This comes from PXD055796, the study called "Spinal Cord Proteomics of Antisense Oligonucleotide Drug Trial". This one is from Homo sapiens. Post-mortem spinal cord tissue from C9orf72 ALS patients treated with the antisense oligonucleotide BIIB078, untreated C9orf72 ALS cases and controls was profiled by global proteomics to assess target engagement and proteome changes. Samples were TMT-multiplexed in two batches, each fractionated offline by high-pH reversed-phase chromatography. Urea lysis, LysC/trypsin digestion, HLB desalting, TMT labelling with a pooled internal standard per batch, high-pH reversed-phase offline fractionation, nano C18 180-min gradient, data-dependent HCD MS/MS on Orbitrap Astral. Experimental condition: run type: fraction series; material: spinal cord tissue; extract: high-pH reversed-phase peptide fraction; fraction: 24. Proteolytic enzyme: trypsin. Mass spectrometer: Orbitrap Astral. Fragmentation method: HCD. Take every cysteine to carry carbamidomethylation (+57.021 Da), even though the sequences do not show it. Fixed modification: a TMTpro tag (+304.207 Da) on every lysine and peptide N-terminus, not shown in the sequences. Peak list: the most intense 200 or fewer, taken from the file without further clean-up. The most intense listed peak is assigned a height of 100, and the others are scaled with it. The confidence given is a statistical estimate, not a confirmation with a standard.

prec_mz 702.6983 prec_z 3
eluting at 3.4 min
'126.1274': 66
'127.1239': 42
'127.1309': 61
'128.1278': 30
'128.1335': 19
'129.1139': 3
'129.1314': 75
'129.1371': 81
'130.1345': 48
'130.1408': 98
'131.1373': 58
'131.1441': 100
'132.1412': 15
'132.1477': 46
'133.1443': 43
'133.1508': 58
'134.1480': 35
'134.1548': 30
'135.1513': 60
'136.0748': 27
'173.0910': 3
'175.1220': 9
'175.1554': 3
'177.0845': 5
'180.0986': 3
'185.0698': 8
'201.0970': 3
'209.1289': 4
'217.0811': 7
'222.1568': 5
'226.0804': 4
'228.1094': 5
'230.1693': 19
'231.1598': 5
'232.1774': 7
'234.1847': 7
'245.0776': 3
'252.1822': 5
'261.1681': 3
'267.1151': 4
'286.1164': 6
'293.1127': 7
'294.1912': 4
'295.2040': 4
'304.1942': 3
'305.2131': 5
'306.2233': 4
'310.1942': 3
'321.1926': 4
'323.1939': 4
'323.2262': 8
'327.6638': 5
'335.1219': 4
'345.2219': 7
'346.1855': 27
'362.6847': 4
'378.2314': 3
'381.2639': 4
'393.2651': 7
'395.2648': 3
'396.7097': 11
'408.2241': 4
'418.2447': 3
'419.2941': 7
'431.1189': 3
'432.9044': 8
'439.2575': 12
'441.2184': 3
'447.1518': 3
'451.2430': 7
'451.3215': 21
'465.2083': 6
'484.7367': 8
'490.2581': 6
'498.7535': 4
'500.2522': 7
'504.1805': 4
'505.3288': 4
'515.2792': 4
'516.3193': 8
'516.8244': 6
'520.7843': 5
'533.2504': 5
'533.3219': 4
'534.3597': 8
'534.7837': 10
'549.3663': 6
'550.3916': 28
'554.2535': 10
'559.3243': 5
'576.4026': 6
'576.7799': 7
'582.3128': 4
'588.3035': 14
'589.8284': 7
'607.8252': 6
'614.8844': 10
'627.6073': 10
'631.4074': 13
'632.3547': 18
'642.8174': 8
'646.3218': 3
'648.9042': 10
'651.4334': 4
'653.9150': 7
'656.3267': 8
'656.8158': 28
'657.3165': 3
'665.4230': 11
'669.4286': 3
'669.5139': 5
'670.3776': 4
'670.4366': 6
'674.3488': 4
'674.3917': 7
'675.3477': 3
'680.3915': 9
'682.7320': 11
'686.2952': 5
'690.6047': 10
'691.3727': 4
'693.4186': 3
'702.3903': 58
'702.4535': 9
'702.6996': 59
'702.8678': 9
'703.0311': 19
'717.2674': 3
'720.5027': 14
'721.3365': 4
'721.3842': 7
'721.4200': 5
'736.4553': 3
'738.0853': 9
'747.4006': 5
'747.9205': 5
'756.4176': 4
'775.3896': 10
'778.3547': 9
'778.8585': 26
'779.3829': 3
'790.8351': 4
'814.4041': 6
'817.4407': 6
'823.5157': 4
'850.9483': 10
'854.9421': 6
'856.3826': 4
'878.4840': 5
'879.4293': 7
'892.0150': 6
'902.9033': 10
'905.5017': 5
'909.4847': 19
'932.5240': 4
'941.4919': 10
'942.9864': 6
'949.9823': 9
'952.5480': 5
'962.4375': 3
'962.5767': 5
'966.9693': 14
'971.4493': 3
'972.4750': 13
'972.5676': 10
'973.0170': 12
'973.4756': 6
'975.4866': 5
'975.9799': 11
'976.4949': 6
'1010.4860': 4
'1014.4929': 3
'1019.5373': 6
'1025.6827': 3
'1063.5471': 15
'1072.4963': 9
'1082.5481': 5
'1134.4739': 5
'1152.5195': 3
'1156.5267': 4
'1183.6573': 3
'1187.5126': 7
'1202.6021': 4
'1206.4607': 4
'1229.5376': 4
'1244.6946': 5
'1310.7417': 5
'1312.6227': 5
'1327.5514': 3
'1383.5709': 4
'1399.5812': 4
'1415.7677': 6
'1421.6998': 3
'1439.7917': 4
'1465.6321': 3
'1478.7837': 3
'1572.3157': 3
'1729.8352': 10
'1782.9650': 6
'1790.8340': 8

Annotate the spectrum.
126.13 -> reporter ion | 127.12 -> reporter ion | 127.13 -> reporter ion | 128.13 -> reporter ion | 128.13 -> reporter ion | 129.11 -> imm. R | 129.13 -> reporter ion | 129.14 -> reporter ion | 130.13 -> reporter ion | 130.14 -> reporter ion | 131.14 -> reporter ion | 131.14 -> reporter ion | 132.14 -> reporter ion | 132.15 -> reporter ion | 133.14 -> reporter ion | 133.15 -> reporter ion | 134.15 -> reporter ion | 134.15 -> reporter ion | 135.15 -> reporter ion | 136.07 -> imm. Y | 231.16 -> b1^2 | 305.21 -> intact tag | 346.19 -> b3^2 | 396.71 -> b4^2 | 451.32 -> y1 | 534.78 -> b6^2 | 550.39 -> y2 | 559.32 -> b2-NH3 | 656.82 -> b8^2 | 657.32 -> b8^2 13C | 665.42 -> y3 | 674.35 -> b3-NH3 | 675.35 -> b3-NH3 13C | 691.37 -> b3 | 702.70 -> prec^3 | 703.03 -> prec^3 13C | 721.34 -> b9^2 | 775.39 -> b4-NH3 | 778.86 -> b10^2 | 905.50 -> b5 | 909.48 -> y5 | 1312.62 -> b8

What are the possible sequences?
RDDTIYEDEDVK
Estimated probability: 99%

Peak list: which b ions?
b1, b3, b4, b5, b6, b8, b9 and b10.

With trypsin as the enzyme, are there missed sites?
n = 1; after R1.

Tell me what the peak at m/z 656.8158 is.
Peak m/z 656.8158 -> b8^2: the first 8 residues (RDDTIYED), charge 2+.